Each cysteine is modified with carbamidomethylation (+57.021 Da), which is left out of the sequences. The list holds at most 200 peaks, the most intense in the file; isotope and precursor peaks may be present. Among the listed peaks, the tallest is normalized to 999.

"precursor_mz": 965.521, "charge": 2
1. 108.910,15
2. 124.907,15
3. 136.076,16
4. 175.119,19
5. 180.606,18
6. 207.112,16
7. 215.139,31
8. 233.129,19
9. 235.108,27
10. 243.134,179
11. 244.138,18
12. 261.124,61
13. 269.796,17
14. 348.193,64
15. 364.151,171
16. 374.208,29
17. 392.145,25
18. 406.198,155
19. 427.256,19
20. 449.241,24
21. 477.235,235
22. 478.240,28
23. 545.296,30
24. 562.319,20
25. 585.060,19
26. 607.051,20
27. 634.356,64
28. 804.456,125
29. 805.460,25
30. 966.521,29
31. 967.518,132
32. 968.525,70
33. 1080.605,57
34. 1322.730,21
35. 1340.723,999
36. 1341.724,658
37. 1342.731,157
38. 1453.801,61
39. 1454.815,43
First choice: IEYALPYIYGIGLTTSR
Estimated confidence: firm, 99%
Also possible: nothing close
Formula: C91H140N20O26
Explained intensity: 93%
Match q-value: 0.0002
Source protein: Small ribosomal subunit protein uS13 (rpsM, B9L6U0)
Protein positions: 15-31
Observed mass: 1929.027 Da
Order not shown by the fragments: I1-E2, P6-Y7, G10-I11, G12-S16
Assignments: 175.119 is y1, 634.356 is y6, 804.456 is y8, 967.518 is y9, 1080.605 is y10, 1340.723 is y12, 1453.801 is y13, 243.134 is b2, 406.198 is b3, 477.235 is b4, 244.138 is y2-H2O, 215.139 is a2, 449.241 is a4, 207.112 is int(YA-CO), 233.129 is int(PY-CO), 235.108 is int(YA), 261.124 is int(PY), 348.193 is int(YAL), 364.151 is int(EYA), 374.208 is int(LPY), 136.076 is immonium Y, 478.240 is b4 M+1, 805.460 is y8 M+1, 968.525 is y9 M+1, 1341.724 is y12 M+1, 1342.731 is y12 M+2, 1454.815 is y13 M+1

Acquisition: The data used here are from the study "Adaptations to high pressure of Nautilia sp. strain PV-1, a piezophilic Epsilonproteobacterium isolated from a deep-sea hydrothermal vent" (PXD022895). The biological material was derived from Nautilia sp. PV-1. Sample conditions: strain: PV-1; material: cells; genome: NZ_CP026530. Digested with trypsin. Measured on Q Exactive HF.